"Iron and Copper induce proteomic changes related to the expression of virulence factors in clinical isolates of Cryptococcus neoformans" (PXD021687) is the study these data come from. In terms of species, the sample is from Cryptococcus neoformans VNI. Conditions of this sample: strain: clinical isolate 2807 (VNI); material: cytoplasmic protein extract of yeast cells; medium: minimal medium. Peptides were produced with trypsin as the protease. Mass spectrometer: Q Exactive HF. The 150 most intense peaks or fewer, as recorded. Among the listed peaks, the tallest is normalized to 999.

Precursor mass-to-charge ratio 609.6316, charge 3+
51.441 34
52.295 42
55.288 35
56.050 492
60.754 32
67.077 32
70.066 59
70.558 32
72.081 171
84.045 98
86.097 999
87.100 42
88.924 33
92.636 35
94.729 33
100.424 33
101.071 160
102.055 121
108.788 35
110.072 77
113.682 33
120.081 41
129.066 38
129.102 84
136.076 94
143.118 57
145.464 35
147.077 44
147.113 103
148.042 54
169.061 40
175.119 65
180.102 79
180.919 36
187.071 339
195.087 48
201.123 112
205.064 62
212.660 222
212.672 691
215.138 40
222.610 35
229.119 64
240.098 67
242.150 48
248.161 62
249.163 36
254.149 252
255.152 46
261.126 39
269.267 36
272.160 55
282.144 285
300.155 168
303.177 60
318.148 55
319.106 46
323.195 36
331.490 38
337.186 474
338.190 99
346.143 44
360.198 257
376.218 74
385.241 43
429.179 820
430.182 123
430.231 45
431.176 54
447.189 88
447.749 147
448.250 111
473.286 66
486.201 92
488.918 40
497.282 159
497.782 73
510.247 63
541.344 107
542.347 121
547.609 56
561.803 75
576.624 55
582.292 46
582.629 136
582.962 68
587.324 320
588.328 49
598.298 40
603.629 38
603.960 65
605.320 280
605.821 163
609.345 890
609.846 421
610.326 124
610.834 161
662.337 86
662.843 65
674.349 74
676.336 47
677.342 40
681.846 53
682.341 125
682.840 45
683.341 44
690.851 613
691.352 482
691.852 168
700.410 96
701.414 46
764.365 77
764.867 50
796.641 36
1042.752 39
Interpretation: EGLM[Oxidation]GNSEVGHLNIGAGR
Certainty: 0.99
Modifications: oxidation on M4
Elemental formula: C74H123N25O27S
Protein: 2,3-bisphosphoglycerate-independent phosphoglycerate mutase (CNAG_06900, J9VL33)
Organism: Cryptococcus neoformans
Measured neutral mass: 1825.873 Da
Order not fixed by the main ion series: E1-G2, G10-H11, A16-G17
Labelled peaks: 175.119: y1+ | 303.177: y3+ | 360.198: y4+ | 473.286: y5+ | 587.324: y6+ | 700.410: y7+ | 447.749: y9++ | 497.282: y10++ | 561.803: y11++ | 605.320: y12++ | 662.337: y13++ | 690.851: y14++ | 764.365: y15++ | 547.609: y16+++ | 187.071: b2+ | 300.155: b3+ | 447.189: b4+ | 681.846: y14-H2O++ | 682.341: y14-NH3++ | 169.061: b2-H2O+ | 282.144: b3-H2O+ | 429.179: b4-H2O+ | 486.201: b5-H2O+ | 102.055: a1+ | 272.160: a3+ | 603.629: precursor-H2O+++ | 603.960: precursor-NH3+++ | 101.071: internal GA-CO | 129.066: internal GA | 195.087: internal GH | 201.123: internal EV-CO | 205.064: internal M[Oxidation]G | 229.119: internal EV | 242.150: internal IGA | 261.126: internal LM[Oxidation] | 318.148: internal GLM[Oxidation] | 319.106: internal M[Oxidation]GN | 72.081: imm(V) | 84.045: imm(E-H2O) | 86.097: imm(L/I) | 110.072: imm(H) | 87.100: imm(L/I) isotope | 430.182: b4-H2O+ isotope | 448.250: y9++ isotope | 497.782: y10++ isotope | 588.328: y6+ isotope | 605.821: y12++ isotope | 662.843: y13++ isotope | 682.840: y14-NH3++ isotope | 683.341: y14-NH3++ 2nd isotope | 691.352: y14++ isotope | 691.852: y14++ 2nd isotope | 701.414: y7+ isotope | 764.867: y15++ isotope